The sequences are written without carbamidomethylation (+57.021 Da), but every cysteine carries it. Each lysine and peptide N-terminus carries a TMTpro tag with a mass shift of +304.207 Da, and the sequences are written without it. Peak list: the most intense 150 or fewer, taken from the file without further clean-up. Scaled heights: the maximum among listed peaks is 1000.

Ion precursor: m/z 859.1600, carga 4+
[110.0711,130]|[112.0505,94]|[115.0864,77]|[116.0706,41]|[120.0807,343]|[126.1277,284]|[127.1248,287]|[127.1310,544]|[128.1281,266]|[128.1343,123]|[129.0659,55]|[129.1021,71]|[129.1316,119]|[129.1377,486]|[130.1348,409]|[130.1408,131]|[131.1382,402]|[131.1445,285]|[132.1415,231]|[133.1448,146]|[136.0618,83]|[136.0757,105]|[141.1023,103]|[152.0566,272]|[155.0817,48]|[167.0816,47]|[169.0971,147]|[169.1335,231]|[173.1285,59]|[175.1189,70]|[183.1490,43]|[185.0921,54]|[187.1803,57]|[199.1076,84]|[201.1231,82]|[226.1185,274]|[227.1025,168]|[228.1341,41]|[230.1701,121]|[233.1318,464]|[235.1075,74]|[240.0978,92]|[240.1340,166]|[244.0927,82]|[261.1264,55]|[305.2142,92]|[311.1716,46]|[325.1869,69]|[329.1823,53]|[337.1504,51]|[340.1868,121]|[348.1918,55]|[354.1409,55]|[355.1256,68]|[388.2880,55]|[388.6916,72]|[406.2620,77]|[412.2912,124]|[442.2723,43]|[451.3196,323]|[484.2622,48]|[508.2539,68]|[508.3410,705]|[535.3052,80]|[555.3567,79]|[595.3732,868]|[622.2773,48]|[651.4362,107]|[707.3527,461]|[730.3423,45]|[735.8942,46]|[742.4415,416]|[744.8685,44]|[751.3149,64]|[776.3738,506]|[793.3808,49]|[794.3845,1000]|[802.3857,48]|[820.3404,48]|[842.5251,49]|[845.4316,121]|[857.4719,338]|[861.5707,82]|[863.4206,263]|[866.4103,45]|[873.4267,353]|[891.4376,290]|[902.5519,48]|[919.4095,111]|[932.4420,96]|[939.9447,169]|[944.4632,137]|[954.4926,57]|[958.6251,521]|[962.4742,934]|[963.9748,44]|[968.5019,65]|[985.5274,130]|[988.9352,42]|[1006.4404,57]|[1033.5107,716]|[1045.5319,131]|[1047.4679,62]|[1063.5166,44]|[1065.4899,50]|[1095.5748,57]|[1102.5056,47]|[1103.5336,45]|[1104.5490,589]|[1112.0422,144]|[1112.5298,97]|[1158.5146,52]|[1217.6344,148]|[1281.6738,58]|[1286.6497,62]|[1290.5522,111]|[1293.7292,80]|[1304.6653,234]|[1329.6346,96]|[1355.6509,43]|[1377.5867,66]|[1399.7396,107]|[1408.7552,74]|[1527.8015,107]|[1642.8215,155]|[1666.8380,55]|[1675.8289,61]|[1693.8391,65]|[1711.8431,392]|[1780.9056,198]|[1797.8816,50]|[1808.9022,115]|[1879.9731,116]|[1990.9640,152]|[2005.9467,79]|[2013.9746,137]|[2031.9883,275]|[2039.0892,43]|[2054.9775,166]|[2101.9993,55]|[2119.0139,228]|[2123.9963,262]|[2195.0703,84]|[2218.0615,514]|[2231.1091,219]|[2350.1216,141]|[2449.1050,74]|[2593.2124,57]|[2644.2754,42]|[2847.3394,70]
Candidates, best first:
1) TEGDSPAAALSPQMHQES[+79.9663]VQQDFSGK	0.98
Mods: phosphorylation on S18
Share of listed intensity explained: 63%
Neutral mass: 3432.611 Da
Interpreted peaks:
110.07 → imm(H)
120.08 → imm(F)
126.13 → reporter
127.12 → reporter
127.13 → reporter
128.13 → reporter
128.13 → reporter
129.13 → reporter
129.14 → reporter
130.13 → reporter
130.14 → reporter
131.14 → reporter
131.14 → reporter
132.14 → reporter
133.14 → reporter
141.10 → PA-28 internal
167.08 → SP-18 internal
169.10 → PA internal
173.13 → LS-28 internal
185.09 → SP internal
201.12 → LS internal
226.12 → PQ internal
228.13 → VQ internal
235.11 → FS internal
240.13 → PAA internal
244.09 → QD internal
305.21 → intact tag
311.17 → PAAA internal
406.26 → b(1)
451.32 → y(1)
484.26 → y(6)-18^2+
508.34 → y(2)
535.31 → b(2)
595.37 → y(3)
622.28 → PQMHQ internal
707.35 → b(4)
742.44 → y(4)
751.31 → PQMHQE internal
776.37 → b(5)-18
794.38 → b(5)
857.47 → y(5)
873.43 → b(6)-18
891.44 → b(6)
944.46 → b(7)-18
962.47 → b(7)
968.50 → y(6)-17
985.53 → y(6)
1033.51 → b(8)
1065.49 → y(15)^2+
1095.57 → y(7)-18
1104.55 → b(9)
1112.04 → b(19)-98^2+
1217.63 → b(10)
1281.67 → y(9)-98
1286.65 → b(11)-18
1304.67 → b(11)
1675.83 → y(12)-98
1797.88 → b(15)
2031.99 → y(15)-98
2054.98 → b(17)
2119.01 → y(16)-98
2124.00 → b(18)-98
2449.11 → b(20)

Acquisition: The sample originates from Rattus norvegicus. Experimental condition: material: hippocampus; time: young adult (8 weeks old at start); extract: phosphopeptide enrichment; tmt mix: ethanol gavage and water gavage rats; fraction: 10. Cleavage enzyme: trypsin. Spectrometer: Q Exactive HF.